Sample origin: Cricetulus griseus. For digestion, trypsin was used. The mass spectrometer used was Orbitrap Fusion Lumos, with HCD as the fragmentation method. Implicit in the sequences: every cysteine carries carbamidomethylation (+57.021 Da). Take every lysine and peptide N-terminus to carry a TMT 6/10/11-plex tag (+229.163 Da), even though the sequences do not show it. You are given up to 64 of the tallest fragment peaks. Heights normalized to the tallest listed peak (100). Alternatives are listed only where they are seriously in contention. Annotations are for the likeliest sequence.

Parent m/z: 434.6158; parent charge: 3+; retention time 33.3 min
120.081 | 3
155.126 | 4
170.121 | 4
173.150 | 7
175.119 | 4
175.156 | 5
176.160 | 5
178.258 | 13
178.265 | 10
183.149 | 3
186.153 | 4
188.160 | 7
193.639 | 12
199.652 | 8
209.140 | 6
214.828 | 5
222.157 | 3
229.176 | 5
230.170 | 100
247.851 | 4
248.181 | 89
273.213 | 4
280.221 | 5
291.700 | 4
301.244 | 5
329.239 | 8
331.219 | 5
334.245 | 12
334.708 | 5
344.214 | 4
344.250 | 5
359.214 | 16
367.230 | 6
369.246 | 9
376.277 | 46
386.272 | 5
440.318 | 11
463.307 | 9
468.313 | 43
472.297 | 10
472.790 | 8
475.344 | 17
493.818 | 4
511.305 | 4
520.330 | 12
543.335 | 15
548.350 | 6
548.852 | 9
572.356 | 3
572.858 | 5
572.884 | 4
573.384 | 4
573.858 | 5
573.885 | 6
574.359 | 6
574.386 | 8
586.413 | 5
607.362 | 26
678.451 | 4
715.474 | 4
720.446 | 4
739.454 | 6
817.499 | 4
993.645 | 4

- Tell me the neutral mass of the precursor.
  Neutral mass = 3 × (m/z − 1.00728) = 1300.826 Da.

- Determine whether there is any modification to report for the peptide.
  No, there is none to report.

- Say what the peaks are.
  193.639 [b1^2], 230.170 [cleaved tag], 291.700 [b3^2], 376.277 [y1], 386.272 [b1], 463.307 [y2], 468.313 [b2-NH3], 520.330 [y3], 607.362 [y4], 678.451 [b4-NH3], 720.446 [y5], 817.499 [y6]

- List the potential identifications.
  RVPLSGSK, probability 99%

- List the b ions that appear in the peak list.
  b1 and b3.